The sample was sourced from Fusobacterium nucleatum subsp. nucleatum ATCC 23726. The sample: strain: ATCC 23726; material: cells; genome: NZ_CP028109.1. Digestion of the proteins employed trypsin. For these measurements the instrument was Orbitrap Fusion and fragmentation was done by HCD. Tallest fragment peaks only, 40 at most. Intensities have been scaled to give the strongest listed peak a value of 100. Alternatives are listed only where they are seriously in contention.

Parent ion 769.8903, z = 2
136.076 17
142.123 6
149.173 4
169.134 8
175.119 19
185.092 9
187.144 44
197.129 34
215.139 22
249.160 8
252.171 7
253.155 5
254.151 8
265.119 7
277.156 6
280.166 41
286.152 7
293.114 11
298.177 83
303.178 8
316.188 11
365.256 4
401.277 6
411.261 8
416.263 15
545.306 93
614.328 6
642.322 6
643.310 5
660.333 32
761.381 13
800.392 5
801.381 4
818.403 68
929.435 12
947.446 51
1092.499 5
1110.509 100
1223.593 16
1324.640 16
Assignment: ITTIYEGTN[+0.9840]EIQR
Match confidence: 0.99
Modifications: deamidation on N9
Elemental formula: C66H107N17O25
Theoretical neutral mass: 1537.7624 Da
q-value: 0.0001
Species: Fusobacterium nucleatum
Observed mass: 1537.766 Da
Order taken from the database: I1-T2
Annotated peaks: 136.076 = Imm-Y, 175.119 = y1, 187.144 = a2, 197.129 = b2-H2O, 215.139 = b2, 249.160 = int IY-CO, 265.119 = int YE-CO, 277.156 = int IY, 286.152 = y2-NH3, 293.114 = int YE, 298.177 = b3-H2O, 303.178 = y2, 316.188 = b3, 411.261 = b4-H2O, 416.263 = y3, 545.306 = y4, 642.322 = y5-H2O, 643.310 = y5-NH3, 660.333 = y5, 761.381 = y6, 800.392 = y7-H2O, 801.381 = y7-NH3, 818.403 = y7, 929.435 = y8-H2O, 947.446 = y8, 1092.499 = y9-H2O, 1110.509 = y9, 1223.593 = y10, 1324.640 = y11